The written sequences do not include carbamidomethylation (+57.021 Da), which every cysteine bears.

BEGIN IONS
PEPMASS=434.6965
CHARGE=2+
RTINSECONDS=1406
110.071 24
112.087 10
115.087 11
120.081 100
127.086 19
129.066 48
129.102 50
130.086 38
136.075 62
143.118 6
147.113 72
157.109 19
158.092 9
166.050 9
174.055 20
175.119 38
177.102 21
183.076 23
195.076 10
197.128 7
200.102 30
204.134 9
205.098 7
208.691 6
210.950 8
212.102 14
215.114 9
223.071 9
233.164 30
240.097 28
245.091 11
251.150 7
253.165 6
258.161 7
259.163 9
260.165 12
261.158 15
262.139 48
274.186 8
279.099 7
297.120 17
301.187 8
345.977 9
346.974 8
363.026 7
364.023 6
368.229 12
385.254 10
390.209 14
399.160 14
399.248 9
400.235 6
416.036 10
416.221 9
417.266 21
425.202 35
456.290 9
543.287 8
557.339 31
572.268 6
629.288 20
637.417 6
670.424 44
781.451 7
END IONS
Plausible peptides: {"(pyro)-QQGFYDK": "99%"}
PTMs: cyclisation to pyroglutamate on the N-terminus
Calculated monoisotopic mass: 867.3763 Da
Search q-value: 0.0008
Measured neutral mass: 867.378 Da
Ions assigned:
147.113 y1
262.139 y2
425.202 y3
572.268 y4
629.288 y5
240.097 b2
297.120 b3
129.102 y1-18
130.086 y1-17
223.071 b2-17
212.102 a2
120.081 F immonium
136.075 Y immonium

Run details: The peptides result from digestion with trypsin. Fragmentation was carried out by HCD, with Q Exactive as the instrument.